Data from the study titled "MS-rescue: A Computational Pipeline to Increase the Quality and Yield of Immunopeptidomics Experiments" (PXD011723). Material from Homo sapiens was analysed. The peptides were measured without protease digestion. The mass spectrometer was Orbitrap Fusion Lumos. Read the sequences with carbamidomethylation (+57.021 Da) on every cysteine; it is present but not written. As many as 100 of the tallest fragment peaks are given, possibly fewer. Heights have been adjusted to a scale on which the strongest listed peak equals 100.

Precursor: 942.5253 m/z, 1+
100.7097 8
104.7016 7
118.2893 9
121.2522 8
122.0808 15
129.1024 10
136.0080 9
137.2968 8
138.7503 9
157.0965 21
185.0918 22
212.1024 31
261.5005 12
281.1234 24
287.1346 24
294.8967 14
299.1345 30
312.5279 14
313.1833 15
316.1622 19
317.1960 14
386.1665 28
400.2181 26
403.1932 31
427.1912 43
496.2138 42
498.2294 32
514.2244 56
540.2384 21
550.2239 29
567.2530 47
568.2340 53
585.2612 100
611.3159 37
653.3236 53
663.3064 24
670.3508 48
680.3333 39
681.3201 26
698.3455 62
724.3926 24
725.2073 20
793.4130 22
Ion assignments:
185.0918 → b2
299.1345 → b3
386.1665 → b4
514.2244 → b5
585.2612 → b6
698.3455 → b7
496.2138 → b5-H2O
567.2530 → b6-H2O
568.2340 → b6-NH3
680.3333 → b7-H2O
681.3201 → b7-NH3
793.4130 → b8-H2O
157.0965 → a2
670.3508 → a7
212.1024 → internal PN
287.1346 → internal SQA
400.2181 → internal SQAL
427.1912 → internal PNSQ
498.2294 → internal PNSQA
611.3159 → internal PNSQAL
Best match: SPNSQALIL [near certain, 99%]
PTMs: none
Chemical formula: C41H71N11O14
Monoisotopic mass: 941.5182 Da
Error: -0.2 ppm
Matched intensity: 67%
Species: Homo sapiens
Observed mass: 941.518 Da